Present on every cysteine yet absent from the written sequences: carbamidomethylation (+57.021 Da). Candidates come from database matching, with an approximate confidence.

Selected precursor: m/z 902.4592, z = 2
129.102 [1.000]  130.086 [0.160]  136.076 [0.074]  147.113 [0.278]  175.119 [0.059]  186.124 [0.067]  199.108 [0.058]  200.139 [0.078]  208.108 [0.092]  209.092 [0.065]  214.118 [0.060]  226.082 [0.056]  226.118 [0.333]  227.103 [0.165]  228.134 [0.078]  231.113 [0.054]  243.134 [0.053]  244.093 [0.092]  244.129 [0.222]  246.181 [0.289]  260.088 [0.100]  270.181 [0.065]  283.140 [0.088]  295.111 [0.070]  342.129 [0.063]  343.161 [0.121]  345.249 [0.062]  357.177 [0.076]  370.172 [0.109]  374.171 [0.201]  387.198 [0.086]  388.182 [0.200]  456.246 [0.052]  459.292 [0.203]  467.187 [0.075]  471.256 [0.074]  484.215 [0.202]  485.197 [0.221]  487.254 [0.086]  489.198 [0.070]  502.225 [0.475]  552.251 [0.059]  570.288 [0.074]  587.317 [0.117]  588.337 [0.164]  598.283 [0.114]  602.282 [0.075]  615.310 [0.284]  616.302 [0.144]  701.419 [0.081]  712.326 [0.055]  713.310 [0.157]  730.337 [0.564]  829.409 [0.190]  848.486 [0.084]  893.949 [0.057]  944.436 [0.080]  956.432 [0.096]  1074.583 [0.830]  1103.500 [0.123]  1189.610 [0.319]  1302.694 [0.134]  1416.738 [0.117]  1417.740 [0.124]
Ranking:
- SGDKNIDPEFIENVVK (prob. 99%)
Modifications: none | Theoretical neutral mass: 1802.9050 Da | Mass error: -0.7 ppm | Matched intensity: 86% | Taxon: Aliivibrio salmonicida | Order not shown by the fragments: S1-D3, P8-E9
Peak labels:
| m/z | ion |
|---|---|
| 147.113 | y1 +K |
| 246.181 | y2 +V |
| 345.249 | y3 +V |
| 459.292 | y4 +N |
| 588.337 | y5 +E |
| 701.419 | y6 +I |
| 848.486 | y7 +F |
| 1074.583 | y9 +PE |
| 1189.610 | y10 +D |
| 1302.694 | y11 +I |
| 1416.738 | y12 +N |
| 260.088 | b3 +SGD |
| 388.182 | b4 +K |
| 502.225 | b5 +N |
| 615.310 | b6 +I |
| 730.337 | b7 +D |
| 956.432 | b9 +PE |
| 1103.500 | b10 +F |
| 552.251 | b10++ |
| 829.409 | b15++ |
| 129.102 | y1-H2O |
| 130.086 | y1-NH3 |
| 370.172 | b4-H2O |
| 484.215 | b5-H2O |
| 485.197 | b5-NH3 |
| 598.283 | b6-NH3 |
| 712.326 | b7-H2O |
| 713.310 | b7-NH3 |
| 587.317 | a6 |
| 893.949 | parent-NH3++ |
| 186.124 | int NV-CO |
| 199.108 | int PE-CO |
| 200.139 | int NI-CO |
| 209.092 | int PE-H2O |
| 214.118 | int NV |
| 226.082 | int EN-H2O |
| 227.103 | int PE |
| 228.134 | int NI |
| 243.134 | int IE |
| 244.093 | int EN |
| 244.129 | int DK |
| 342.129 | int DPE |
| 343.161 | int NID |
| 357.177 | int IEN |
| 374.171 | int PEF |
| 456.246 | int IENV |
| 471.256 | int DKNI |
| 487.254 | int PEFI |
| 489.198 | int DPEF |
| 1417.740 | y12 isotope |

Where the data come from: organism=Aliivibrio salmonicida LFI1238. Recorded for this sample: strain: LFI1238; medium: minimal medium with 1% beta-chitin as sole carbon source; time: mid-exponential phase. The proteins underwent trypsin digestion. The peptide ions were fragmented by HCD; the mass spectrometer was Q Exactive.